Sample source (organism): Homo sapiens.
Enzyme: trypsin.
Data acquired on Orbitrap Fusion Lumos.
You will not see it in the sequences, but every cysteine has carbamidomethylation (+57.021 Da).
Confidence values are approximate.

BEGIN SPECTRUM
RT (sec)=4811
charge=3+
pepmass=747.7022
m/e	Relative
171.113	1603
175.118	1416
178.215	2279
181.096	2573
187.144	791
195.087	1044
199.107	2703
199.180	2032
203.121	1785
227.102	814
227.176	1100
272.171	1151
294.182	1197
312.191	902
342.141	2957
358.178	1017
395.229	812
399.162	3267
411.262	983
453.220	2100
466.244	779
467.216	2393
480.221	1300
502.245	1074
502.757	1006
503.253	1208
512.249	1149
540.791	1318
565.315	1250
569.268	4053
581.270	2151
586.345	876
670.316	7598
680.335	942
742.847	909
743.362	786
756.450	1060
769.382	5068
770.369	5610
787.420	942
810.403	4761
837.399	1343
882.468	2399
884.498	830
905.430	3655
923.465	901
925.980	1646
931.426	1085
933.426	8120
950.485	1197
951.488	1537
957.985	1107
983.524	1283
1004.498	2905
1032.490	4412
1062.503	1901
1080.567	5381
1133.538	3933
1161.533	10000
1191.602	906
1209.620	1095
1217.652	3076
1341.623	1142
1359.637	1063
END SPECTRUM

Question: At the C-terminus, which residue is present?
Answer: That is alanine (A).

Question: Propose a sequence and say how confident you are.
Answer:
#1 VMDRPGNYVEPTIVTGLGHDA, probability 99%

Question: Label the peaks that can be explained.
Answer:
342.141: y3
399.162: y4
512.249: y5
569.268: y6
670.316: y7
769.382: y8
882.468: y9
983.524: y10
1080.567: y11
540.791: y11 2+
1209.620: y12
502.245: b4
770.369: b7
933.426: b8
467.216: b8 2+
1032.490: b9
1161.533: b10
581.270: b10 2+
1359.637: b12
950.485: b18 2+
1191.602: y12-H2O
1062.503: y20-H2O 2+
1341.623: b12-H2O
203.121: a2
905.430: a8
1004.498: a9
1133.538: a10
171.113: GL internal
181.096: PT-H2O internal
195.087: GH internal
199.107: PT internal
227.102: EP internal
294.182: PTI-H2O internal
312.191: PTI internal
411.262: PTIV internal

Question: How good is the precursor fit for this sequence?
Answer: Theory gives m/z 747.7038; the error is then -2.1 ppm.